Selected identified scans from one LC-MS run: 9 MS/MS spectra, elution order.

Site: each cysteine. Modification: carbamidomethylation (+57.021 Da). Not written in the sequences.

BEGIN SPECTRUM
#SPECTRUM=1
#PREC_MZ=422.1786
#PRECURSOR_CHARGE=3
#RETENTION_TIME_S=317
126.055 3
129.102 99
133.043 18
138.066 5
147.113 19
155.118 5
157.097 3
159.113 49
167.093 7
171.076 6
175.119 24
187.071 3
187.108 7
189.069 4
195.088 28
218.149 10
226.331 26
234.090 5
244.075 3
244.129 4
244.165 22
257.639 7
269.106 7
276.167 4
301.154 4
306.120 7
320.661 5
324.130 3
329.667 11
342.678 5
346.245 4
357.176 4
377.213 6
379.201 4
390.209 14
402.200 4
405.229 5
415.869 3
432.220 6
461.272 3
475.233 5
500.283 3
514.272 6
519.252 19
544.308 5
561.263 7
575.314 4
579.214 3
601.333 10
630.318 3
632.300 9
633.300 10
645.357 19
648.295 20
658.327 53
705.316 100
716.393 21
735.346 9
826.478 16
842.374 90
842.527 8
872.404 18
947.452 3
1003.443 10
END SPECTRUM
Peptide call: CTMHCNDKAK (90%)
Mods: only the fixed ones
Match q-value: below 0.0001
Measured neutral mass: 1263.514 Da
Annotated peaks: 147.113 y1 | 218.149 y2 | 346.245 y3 | 461.272 y4 | 575.314 y5 | 735.346 y6 | 872.404 y7 | 1003.443 y8 | 129.102 y1-H2O | 244.075 b2-H2O | 133.043 a1 | 234.090 a2
Further peaks fit a co-eluting peptide: SVGSHTTR [z=2] - 175.119 y1 | 187.108 b2 | 244.129 b3 | 276.167 y2 | 377.213 y3 | 514.272 y4 | 658.327 y6

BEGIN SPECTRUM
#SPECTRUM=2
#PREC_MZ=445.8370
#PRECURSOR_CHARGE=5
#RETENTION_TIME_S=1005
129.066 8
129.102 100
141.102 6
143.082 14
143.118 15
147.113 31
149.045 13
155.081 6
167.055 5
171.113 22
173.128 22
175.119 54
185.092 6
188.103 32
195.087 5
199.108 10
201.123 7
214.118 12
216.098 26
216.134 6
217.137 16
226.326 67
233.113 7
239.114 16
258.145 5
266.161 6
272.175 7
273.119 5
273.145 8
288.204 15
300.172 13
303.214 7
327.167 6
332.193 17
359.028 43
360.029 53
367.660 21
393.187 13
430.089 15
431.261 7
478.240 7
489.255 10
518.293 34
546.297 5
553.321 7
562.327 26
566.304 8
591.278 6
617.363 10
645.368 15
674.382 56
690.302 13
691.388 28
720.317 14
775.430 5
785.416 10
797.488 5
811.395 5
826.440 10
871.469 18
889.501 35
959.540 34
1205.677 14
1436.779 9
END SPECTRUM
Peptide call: THPGPTPTPDHKPPKAPHGQK (90%)
Mods: none
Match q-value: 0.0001
Measured neutral mass: 2224.149 Da
Annotated peaks: 147.113 y1 | 332.193 y3 | 566.304 y5 | 959.540 y9 | 1436.779 y13 | 239.114 b2 | 393.187 b4 | 129.102 y1-H2O | 258.145 y2-NH3

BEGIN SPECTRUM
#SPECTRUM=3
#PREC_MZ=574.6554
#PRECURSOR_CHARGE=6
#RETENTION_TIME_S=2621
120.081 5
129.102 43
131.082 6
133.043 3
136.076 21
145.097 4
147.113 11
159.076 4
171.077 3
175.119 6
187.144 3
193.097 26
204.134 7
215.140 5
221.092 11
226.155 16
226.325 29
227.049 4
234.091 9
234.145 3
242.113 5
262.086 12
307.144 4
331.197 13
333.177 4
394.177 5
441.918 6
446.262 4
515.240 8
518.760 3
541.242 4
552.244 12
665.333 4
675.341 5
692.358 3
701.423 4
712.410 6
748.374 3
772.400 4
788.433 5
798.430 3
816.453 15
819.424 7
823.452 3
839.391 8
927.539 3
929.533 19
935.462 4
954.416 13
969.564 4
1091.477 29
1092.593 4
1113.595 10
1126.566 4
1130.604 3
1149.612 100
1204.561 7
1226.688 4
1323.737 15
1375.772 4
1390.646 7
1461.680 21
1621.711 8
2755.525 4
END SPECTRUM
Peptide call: SGPKPFSAPKPQTSPSPKPATKKEPALLELEGK (90%)
Mods: none
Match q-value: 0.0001
Measured neutral mass: 3441.889 Da
Annotated peaks: 147.113 y1 | 204.134 y2 | 333.177 y3 | 446.262 y4 | 969.564 y9 | 1226.688 y11 | 242.113 b3 | 772.400 b8 | 2755.525 b27 | 129.102 y1-H2O | 120.081 imm F
Further peaks fit a co-eluting peptide: TCAWIHDSSLSASCK [z=3] - 262.086 b2 | 307.144 y2 | 394.177 y3 | 552.244 y5 | 665.333 y6 | 839.391 y8 | 954.416 y9 | 1091.477 y10 | 1204.561 y11 | 1390.646 y12 | 1461.680 y13 | 1621.711 y14

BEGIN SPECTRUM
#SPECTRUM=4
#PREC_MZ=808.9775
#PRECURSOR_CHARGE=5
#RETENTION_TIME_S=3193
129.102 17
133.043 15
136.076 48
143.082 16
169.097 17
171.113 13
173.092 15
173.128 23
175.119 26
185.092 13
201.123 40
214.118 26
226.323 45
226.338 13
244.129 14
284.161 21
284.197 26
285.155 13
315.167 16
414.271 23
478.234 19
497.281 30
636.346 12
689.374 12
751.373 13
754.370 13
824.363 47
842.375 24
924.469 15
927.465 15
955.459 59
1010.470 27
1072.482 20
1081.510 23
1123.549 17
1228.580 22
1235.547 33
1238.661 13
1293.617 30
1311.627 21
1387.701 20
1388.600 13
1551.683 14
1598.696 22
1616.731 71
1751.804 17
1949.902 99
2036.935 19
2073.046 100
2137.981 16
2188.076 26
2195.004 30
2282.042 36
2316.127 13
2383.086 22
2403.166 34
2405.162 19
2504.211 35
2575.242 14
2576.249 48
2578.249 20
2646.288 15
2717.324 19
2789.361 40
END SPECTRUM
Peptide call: SRGEHSSTLPASTPSYTSGTSPTSLSSLEEDSDSSPSRR (90%)
Mods: none
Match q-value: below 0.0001
Measured neutral mass: 4039.851 Da
Annotated peaks: 175.119 y1 | 689.374 y6 | 1551.683 y14 | 1751.804 y16 | 1949.902 y18 | 2036.935 y19 | 2137.981 y20 | 2195.004 y21 | 2282.042 y22 | 2383.086 y23 | 842.375 b8 | 955.459 b9 | 478.234 b9^2 | 1123.549 b11 | 1311.627 b13 | 824.363 b8-H2O | 1293.617 b13-H2O | 927.465 a9 | 136.076 imm Y
Further peaks fit a co-eluting peptide: VTTAAAAAATSQDPEQHLTELREPAPGTNQR [z=4] - 201.123 b2 | 1238.661 y11 | 2073.046 y18 | 2188.076 y19 | 2316.127 y20 | 2403.166 y21 | 2504.211 y22 | 2575.242 y23 | 2646.288 y24 | 2717.324 y25

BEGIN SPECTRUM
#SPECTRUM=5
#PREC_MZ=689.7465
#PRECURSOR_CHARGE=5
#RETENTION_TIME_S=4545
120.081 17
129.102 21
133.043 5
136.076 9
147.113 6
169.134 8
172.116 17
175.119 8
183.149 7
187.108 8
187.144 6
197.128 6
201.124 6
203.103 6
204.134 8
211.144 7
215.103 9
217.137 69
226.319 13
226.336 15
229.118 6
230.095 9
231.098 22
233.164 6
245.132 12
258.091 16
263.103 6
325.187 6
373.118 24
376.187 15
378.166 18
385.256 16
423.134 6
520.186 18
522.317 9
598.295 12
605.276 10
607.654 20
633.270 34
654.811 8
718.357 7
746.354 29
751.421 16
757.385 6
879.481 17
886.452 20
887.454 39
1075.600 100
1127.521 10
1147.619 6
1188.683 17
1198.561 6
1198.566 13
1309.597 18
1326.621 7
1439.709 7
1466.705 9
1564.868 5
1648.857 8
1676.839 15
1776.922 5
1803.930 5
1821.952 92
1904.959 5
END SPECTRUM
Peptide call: VDLFYLHAPDHGTPIVETLQACQQLHQEGK (90%)
Mods: only the fixed ones
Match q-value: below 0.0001
Measured neutral mass: 3443.696 Da
Annotated peaks: 147.113 y1 | 204.134 y2 | 598.295 y5 | 1127.521 y9 | 1198.561 y10 | 1326.621 y11 | 1439.709 y12 | 215.103 b2 | 1466.705 b13 | 1676.839 b15 | 1904.959 b17 | 129.102 y1-H2O | 1309.597 y11-NH3 | 187.108 a2 | 120.081 imm F | 133.043 imm C(cam) | 136.076 imm Y
Further peaks fit a co-eluting peptide: MIPCDFLIPVQTQHPIR [z=3] - 175.119 y1 | 245.132 b2 | 385.256 y3 | 522.317 y4 | 751.421 y6 | 879.481 y7 | 1075.600 y9 | 1188.683 y10

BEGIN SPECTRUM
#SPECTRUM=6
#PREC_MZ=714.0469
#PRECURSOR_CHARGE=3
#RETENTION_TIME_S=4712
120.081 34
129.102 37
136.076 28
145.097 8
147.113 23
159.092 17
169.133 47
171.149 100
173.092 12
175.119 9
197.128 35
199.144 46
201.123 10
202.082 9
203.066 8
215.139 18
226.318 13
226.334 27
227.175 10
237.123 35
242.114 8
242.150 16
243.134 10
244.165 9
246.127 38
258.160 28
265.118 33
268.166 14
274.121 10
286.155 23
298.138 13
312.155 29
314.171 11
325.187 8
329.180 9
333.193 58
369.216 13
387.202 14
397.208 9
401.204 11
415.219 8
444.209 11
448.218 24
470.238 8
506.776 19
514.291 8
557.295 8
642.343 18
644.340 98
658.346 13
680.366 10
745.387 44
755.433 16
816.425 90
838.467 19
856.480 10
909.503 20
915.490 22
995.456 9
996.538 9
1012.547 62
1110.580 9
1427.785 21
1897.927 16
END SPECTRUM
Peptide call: VVDSLQLTASNPVATPVDWK (99%)
Mods: none
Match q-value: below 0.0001
Measured neutral mass: 2139.119 Da
Annotated peaks: 147.113 y1 | 333.193 y2 | 448.218 y3 | 644.340 y5 | 745.387 y6 | 816.425 y7 | 915.490 y8 | 1012.547 y9 | 506.776 y9^2 | 199.144 b2 | 314.171 b3 | 401.204 b4 | 514.291 b5 | 642.343 b6 | 755.433 b7 | 856.480 b8 | 129.102 y1-H2O | 838.467 b8-H2O | 909.503 b9-H2O | 996.538 b10-H2O | 1110.580 b11-H2O | 171.149 a2 | 145.097 internal-TA-CO | 169.133 internal-PV-CO | 173.092 internal-TA | 197.128 internal-PV | 201.123 internal-SL | 202.082 internal-SN | 203.066 internal-DS | 215.139 internal-LT | 242.150 internal-LQ | 268.166 internal-PVA | 312.155 internal-PVD | 329.180 internal-SLQ | 369.216 internal-PVAT | 415.219 internal-VDSL | 444.209 internal-DSLQ | 159.092 imm W

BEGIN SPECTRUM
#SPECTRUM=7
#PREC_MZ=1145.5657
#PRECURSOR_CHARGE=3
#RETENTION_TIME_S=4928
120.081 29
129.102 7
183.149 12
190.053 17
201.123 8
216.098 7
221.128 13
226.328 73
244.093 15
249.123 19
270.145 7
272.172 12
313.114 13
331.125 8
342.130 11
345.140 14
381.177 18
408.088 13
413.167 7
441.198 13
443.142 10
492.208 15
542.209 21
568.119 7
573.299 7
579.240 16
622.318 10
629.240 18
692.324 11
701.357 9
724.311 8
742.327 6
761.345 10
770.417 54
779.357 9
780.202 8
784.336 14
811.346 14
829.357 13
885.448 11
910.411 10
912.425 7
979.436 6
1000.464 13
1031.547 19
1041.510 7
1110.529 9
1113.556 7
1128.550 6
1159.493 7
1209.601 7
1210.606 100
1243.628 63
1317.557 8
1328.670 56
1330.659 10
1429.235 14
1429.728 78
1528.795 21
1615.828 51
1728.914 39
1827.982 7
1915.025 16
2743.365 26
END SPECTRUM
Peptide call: FTDQSLSPEDAESLSVLSVVSPDTTKQEATPR (99%)
Mods: none
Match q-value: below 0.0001
Measured neutral mass: 3433.675 Da
Annotated peaks: 272.172 y2 | 573.299 y5 | 701.357 y6 | 1031.547 y9 | 1243.628 y11 | 622.318 y11^2 | 1330.659 y12 | 1429.728 y13 | 1528.795 y14 | 1615.828 y15 | 1728.914 y16 | 1827.982 y17 | 1915.025 y18 | 1328.670 y25^2 | 2743.365 y26 | 249.123 b2 | 492.208 b4 | 579.240 b5 | 692.324 b6 | 779.357 b7 | 761.345 b7-H2O | 221.128 a2 | 201.123 internal-SL | 216.098 internal-QS | 244.093 internal-DQ | 270.145 internal-ATP | 313.114 internal-DQS-H2O | 331.125 internal-DQS | 342.130 internal-PED | 345.140 internal-TDQ | 413.167 internal-PEDA | 542.209 internal-PEDAE | 629.240 internal-PEDAES | 120.081 imm F

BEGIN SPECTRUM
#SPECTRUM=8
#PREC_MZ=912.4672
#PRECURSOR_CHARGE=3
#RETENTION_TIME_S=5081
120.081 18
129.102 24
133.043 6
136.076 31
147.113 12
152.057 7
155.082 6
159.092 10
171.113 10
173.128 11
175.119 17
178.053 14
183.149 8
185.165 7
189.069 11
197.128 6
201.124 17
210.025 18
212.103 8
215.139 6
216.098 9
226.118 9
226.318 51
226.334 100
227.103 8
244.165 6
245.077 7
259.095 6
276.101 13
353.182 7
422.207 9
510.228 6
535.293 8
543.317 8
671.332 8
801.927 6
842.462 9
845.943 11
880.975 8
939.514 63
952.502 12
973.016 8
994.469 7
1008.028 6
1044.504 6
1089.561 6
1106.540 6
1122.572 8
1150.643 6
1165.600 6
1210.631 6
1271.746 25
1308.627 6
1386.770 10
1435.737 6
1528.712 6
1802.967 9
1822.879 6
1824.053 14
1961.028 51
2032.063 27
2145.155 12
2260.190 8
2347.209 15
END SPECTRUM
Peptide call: GMSISDLAGTLSTDDLNALIAHAHRR (99%)
Mods: none
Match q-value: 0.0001
Measured neutral mass: 2734.380 Da
Annotated peaks: 175.119 y1 | 1271.746 y11 | 1386.770 y12 | 801.927 y14^2 | 1802.967 y16 | 952.502 y17^2 | 1961.028 y18 | 2032.063 y19 | 2145.155 y20 | 2260.190 y21 | 2347.209 y22 | 189.069 b2 | 276.101 b3 | 1008.028 y19-NH3^2 | 1165.600 y22-NH3^2
Further peaks fit a co-eluting peptide: GHDLSPLASDILTNTSGSMDEGDDYLPPTTPAVEK [z=4] - 147.113 y1 | 510.228 b5 | 543.317 y5 | 842.462 y8 | 939.514 y9 | 1106.540 b11

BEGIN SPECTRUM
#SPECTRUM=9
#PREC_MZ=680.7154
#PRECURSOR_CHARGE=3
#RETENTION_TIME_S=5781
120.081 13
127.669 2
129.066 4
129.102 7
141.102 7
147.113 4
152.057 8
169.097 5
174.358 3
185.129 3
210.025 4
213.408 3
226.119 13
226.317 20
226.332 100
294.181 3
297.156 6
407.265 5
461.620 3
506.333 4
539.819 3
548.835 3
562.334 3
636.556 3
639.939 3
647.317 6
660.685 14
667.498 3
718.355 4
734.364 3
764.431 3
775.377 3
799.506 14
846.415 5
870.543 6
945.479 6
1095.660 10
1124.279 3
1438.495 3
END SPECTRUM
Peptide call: APPSFFAQVPQAPPVLVFK (98%)
Mods: none
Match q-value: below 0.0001
Measured neutral mass: 2039.124 Da
Annotated peaks: 147.113 y1 | 294.181 y2 | 506.333 y4 | 799.506 y7 | 870.543 y8 | 1095.660 y10 | 169.097 b2 | 647.317 b6 | 718.355 b7 | 846.415 b8 | 945.479 b9 | 129.102 y1-H2O | 539.819 y10-NH3^2 | 141.102 a2 | 297.156 internal-PQA | 407.265 internal-PPVL | 120.081 imm F

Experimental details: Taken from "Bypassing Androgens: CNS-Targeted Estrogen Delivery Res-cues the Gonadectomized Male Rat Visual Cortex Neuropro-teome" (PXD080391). The sample was taken from Rattus norvegicus. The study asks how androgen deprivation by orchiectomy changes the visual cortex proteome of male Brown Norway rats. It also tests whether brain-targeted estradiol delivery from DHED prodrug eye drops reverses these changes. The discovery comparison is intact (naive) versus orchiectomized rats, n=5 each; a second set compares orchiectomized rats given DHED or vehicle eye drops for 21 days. Digestion enzyme: trypsin. The instrument used was Orbitrap Exploris 480.